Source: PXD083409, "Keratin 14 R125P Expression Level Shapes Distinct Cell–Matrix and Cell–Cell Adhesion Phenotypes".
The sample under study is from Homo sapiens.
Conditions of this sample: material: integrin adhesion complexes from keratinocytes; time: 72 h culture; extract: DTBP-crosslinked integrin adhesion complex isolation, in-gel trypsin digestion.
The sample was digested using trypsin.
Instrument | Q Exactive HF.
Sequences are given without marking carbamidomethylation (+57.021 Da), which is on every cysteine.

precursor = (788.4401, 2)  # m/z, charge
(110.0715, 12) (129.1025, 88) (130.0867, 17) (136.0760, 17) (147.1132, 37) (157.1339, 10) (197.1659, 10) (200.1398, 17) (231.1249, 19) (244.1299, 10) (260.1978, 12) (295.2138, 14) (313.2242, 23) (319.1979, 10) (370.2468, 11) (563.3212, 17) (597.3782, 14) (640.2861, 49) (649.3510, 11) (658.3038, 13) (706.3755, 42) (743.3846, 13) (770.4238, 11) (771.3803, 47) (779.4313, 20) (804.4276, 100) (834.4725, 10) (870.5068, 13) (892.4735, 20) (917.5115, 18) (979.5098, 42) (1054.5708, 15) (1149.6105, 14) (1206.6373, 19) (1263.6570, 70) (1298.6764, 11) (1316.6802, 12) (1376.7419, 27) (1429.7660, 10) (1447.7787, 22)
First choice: KALAGGVTLGLAIEPK with a calcium ion in place of two protons (+37.947 Da); the site is not settled
Chance of being right: 40%
Lower-ranked matches: other - 60%
Neutral mass: 1574.866 Da
What each peak is: 129.10 = y(1)-H2O, 1263.66 = y(13), 706.38 = b(15)-H2O(2+), 979.51 = y(9), 147.11 = y(1), 1376.74 = y(14), 313.22 = b(3), 1447.78 = y(15), 779.43 = parent-H2O(2+), 200.14 = b(2), 130.09 = y(1)-NH3, 295.21 = b(3)-H2O, 1429.77 = b(15)